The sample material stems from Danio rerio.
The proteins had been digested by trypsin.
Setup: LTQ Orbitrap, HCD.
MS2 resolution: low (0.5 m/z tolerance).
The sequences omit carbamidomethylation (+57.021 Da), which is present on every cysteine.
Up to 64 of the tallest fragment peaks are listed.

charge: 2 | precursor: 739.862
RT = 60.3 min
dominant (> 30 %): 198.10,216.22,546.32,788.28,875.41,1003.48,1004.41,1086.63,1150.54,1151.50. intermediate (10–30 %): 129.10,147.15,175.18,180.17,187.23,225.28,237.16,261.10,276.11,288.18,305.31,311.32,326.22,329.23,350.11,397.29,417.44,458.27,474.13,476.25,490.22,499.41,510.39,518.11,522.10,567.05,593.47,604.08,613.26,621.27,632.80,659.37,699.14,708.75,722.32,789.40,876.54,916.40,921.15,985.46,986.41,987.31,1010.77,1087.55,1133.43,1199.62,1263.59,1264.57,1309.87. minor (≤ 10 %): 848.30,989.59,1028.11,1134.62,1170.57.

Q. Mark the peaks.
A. y(1)+ +R 175.18 | y(2)+ +L 288.18 | y(4)+ +EE 546.32 | y(5)+ +I 659.37 | y(6)+ +E 788.28 | y(7)+ +S 875.41 | y(8)+ +Q 1003.48 | y(9)+ +M(ox) 1150.54 | y(10)+ +L 1263.59 | b(2)+ +NT 216.22 | b(3)+ +L 329.23 | b(4)+ +M(ox) 476.25 | y(8)-H2O+ 985.46 | b(2)-H2O+ 198.10 | b(4)-H2O+ 458.27 | b(8)-NH3+ 916.40 | y(7)+ M+1 876.54 | y(8)+ M+1 1004.41 | y(10)+ M+1 1264.57

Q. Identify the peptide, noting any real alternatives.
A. NTLM(ox)QSEIEELR
How sure: 0.99

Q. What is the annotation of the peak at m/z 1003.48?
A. Peak at m/z 1003.48, assigned y(8)+: the last 8 residues (QSEIEELR), charge 1+.

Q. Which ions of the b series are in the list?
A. b2, b3 and b4.

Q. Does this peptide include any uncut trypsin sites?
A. Missed cleavages: none.